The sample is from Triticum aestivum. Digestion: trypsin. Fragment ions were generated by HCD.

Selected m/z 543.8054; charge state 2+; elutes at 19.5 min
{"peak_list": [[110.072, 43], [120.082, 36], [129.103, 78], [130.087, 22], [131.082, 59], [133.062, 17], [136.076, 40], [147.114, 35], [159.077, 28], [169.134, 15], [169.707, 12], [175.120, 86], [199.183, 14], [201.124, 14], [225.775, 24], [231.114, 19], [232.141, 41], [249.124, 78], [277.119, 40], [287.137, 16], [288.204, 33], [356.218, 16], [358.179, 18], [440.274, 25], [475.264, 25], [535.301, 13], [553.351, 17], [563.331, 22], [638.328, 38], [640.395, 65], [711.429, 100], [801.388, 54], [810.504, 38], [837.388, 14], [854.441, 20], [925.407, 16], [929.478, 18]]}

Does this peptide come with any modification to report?
Modifications to report: none.

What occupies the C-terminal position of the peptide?
Arginine (R)

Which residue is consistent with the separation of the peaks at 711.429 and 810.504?
The distance between the peaks is 99.075, which fits the residue mass of valine (V), 99.068.

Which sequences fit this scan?
EFVASLHKR 99%

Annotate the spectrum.
y6 711.429; y1 175.120; a2 249.124; y5 640.395; internal AS-CO 131.082; Imm-H 110.072; b2 277.119; y7 810.504; Imm-F 120.082; internal AS 159.077; y3 440.274; b3-H2O 358.179; y6^2 356.218; internal SL 201.124; p-NH3^2 535.301

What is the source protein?
Uncharacterized protein (CFC21_109907, A0A9R1NDE2), residues 153 to 161 (shared; other genes: 1).

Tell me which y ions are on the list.
y1, y3, y5, y6 and y7.

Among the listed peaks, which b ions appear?
b2.